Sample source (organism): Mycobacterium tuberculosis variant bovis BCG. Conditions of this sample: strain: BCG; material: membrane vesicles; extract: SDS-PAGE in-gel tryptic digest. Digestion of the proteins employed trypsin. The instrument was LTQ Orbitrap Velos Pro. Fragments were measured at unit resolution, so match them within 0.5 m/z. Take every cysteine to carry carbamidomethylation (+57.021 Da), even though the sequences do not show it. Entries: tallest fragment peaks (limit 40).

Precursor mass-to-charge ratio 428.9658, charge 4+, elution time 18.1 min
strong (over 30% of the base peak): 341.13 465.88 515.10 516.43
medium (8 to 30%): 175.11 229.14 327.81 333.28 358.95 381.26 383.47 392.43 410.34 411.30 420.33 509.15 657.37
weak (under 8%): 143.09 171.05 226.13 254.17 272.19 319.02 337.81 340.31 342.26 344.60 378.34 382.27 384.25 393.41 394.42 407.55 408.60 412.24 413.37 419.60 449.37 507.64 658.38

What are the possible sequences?
1. GIM[+15.9949]HNLTAANPQHHR - very high, 99%

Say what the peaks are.
515.10	y13+++
465.88	y8++
516.43	y9++
420.33	y11+++
392.43	b7++
657.37	y5-NH3
175.11	y1
383.47	b7-H2O++
143.09	a2
658.38	y5-NH3 13C
171.05	b2
449.37	y3

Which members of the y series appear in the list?
y1, y3, y8, y9, y11 and y13.

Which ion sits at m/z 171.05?
Ion b2 is the peak at m/z 171.05: the first 2 residues (GI), charge 1+.